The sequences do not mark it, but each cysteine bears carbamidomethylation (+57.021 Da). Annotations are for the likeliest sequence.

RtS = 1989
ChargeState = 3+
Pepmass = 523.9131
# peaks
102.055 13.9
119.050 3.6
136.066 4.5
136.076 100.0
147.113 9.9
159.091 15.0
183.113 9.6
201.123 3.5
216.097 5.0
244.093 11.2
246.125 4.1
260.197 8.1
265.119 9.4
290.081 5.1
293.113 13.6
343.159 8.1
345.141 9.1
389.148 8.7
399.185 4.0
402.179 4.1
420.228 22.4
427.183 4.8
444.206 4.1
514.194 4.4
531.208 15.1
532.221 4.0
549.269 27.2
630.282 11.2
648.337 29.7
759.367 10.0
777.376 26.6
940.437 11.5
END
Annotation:
  147.11 y1
  260.20 y2
  420.23 y3
  549.27 y4
  648.34 y5
  777.38 y6
  940.44 y7
  402.18 b3
  630.28 b5
  759.37 y6-H2O
  514.19 b4-NH3
  216.10 int(TN)
  244.09 int(NE)
  265.12 int(YE-CO)
  290.08 int(EC)
  293.11 int(YE)
  343.16 int(NEV)
  345.14 int(TNE)
  389.15 int(VEC)
  444.21 int(TNEV)
  102.06 immonium E
  136.08 immonium Y
  159.09 immonium W
Match: WTNEVYEVECIK, high
Modifications: only the fixed ones
Molecular formula: C70H104N16O23S
Intensity explained: 87%
Source protein: Alveolin domain containing intermediate filament IMC1 (BN1205_024030, A0A0F7V263)
Order taken from the database: W1-N3, E4-V5

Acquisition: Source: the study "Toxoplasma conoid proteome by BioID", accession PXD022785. The sample material stems from Toxoplasma gondii RH. Sample details: strain: RH Δku80 TATi; material: tachyzoites; treatment: biotin; dose: 150 µM; time: 24 h; medium: ED1 medium in human foreskin fibroblasts; extract: streptavidin pulldown. Digestion of the proteins employed trypsin. The instrument in this experiment was Q Exactive.